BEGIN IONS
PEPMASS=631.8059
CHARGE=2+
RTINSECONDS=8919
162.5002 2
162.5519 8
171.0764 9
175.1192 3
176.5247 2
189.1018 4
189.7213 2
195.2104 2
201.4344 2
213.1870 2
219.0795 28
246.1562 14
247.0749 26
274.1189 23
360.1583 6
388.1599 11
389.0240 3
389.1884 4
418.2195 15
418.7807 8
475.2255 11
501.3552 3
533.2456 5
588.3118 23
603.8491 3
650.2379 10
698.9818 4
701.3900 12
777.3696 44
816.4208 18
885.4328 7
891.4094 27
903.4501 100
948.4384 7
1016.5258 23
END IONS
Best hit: DMISDLLNDAR, confident
Formula: C51H87N15O20S
Matched intensity: 57%
Bonds covered: 8 of 10
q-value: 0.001
Peptide ends: one end was not made by the enzyme
Peaks accounted for: {"175.1192": "y1", "219.0795": "a2", "246.1562": "y2", "247.0749": "b2", "360.1583": "b3", "475.2255": "y4", "588.3118": "y5", "701.3900": "y6", "816.4208": "y7", "885.4328": "y8-18", "903.4501": "y8", "1016.5258": "y9"}

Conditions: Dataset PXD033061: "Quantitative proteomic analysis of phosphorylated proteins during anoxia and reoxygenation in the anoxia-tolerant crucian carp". The sample was taken from Carassius carassius. Experimental condition: material: brain; extract: phosphopeptides (TiO2 enrichment). Digestion: trypsin. The mass spectrometer was Q Exactive.